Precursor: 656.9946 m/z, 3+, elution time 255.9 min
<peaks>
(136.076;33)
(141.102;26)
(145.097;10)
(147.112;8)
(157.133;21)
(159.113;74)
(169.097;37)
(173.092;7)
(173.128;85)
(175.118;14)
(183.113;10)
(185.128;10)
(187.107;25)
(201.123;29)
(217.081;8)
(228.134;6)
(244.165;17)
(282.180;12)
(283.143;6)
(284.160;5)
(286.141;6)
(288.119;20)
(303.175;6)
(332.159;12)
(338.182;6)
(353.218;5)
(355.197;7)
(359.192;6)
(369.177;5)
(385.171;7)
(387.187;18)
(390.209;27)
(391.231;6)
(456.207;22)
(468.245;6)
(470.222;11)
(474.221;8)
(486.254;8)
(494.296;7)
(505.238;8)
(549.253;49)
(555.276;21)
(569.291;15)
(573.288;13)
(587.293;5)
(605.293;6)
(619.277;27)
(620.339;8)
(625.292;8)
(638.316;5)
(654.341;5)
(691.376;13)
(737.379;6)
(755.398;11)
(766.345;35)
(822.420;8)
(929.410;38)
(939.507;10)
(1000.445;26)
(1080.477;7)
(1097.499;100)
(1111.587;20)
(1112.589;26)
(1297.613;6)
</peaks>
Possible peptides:
1. SVTDAVVTVPAYFNDSQR - 99%
Modifications: none; Formula: C86H133N23O30; Calculated monoisotopic mass: 1967.9589 Da; Explained intensity: 71%; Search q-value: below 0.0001; Residues whose order the peaks leave open: S1-V2, T3-A5, T8-V9
Peak assignments:
imm. Y	136.076
a2	159.113
b2-H2O	169.097
VT-CO internal	173.128
y1	175.118
VT-H2O internal	183.113
b2	187.107
VT internal	201.123
TD internal	217.081
DAV internal	286.141
TDA internal	288.119
y2	303.175
PAY internal	332.159
b4-H2O	385.171
VTDA internal	387.187
y3	390.209
b5-H2O	456.207
b5	474.221
y4	505.238
y9 2+	549.253
b6-H2O	555.276
b6	573.288
y5	619.277
b7-H2O	654.341
b8-H2O	755.398
y6	766.345
y7	929.410
y8	1000.445
y9-NH3	1080.477
y9	1097.499
y11	1297.613

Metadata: The sample is from Trichoplax sp. H2. Sample conditions: material: whole animals. Enzymatic digestion was performed using trypsin. Data were collected with HCD fragmentation on Q Exactive.